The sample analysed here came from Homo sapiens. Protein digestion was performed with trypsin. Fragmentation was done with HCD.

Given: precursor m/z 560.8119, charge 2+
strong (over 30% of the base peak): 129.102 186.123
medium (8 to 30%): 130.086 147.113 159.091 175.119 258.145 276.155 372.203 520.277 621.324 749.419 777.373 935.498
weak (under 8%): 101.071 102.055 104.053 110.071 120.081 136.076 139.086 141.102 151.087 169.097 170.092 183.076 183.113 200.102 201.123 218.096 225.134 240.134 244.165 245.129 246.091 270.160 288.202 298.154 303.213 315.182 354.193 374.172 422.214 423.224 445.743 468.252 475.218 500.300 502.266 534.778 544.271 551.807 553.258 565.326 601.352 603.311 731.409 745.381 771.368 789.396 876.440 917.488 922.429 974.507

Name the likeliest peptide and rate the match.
{"GKWKTPFEK": "99%"}

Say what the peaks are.
mz,ion
147.113,y_1
276.155,y_2
423.224,y_3
520.277,y_4
621.324,y_5
749.419,y_6
935.498,y_7
468.252,y_7^2
186.123,b_2
372.203,b_3
500.300,b_4
974.507,b_8
129.102,y_1-H2O
130.086,y_1-NH3
258.145,y_2-H2O
502.266,y_4-H2O
603.311,y_5-H2O
731.409,y_6-H2O
917.488,y_7-H2O
169.097,b_2-NH3
354.193,b_3-H2O
551.807,precursor-H2O^2
245.129,internal PF
315.182,internal KW
374.172,internal PFE
475.218,internal TPFE
102.055,E immonium
120.081,F immonium
159.091,W immonium

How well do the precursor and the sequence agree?
The calculated m/z comes out at 560.8111, for an error of +1.4 ppm.